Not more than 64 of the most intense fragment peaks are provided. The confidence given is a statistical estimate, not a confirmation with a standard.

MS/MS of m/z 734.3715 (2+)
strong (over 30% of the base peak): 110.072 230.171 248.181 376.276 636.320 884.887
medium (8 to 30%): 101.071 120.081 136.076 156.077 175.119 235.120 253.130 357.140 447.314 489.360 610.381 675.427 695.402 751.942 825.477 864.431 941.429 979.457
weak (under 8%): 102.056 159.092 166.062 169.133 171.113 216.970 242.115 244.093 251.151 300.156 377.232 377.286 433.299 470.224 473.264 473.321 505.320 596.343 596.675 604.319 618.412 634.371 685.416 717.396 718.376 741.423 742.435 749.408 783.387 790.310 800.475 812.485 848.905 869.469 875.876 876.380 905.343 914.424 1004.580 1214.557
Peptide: [Acetyl]-AQDLEQMYAK[TMT6plex] - highly likely, 90%
PTMs: acetylation on the N-terminus and a TMT 6/10/11-plex tag on K10 | Formula: C61[13C]4H103N14[15N]O21S | Error: +0.4 ppm | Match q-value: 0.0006 | Protein match: Discs large MAGUK scaffold protein 4 (Dlg4, A0A8I5ZQU2) | Position in protein: 2-11 | Protein's organism: Rattus norvegicus | Precursor neutral mass: 1466.728 Da | Residues whose order the peaks leave open: A1-Q2
Annotated peaks: 101.071: Q immonium; 102.056: E immonium; 136.076: Y immonium; 230.171: tag ion; 242.115: b2; 357.140: b3; 376.276: y1; 447.314: y2; 470.224: b4; 610.381: y3; 741.423: y4; 869.469: y5

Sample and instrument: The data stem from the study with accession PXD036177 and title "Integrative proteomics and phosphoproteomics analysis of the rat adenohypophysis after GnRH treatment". The biological source of the sample is Rattus norvegicus. Sample conditions: material: adenohypophysis; multiplexed conditions: negative control and GnRH (gonadorelin) treated. The peptides come from proteins digested with trypsin. Mass spectrometer: Q Exactive HF. Fragmentation method: HCD.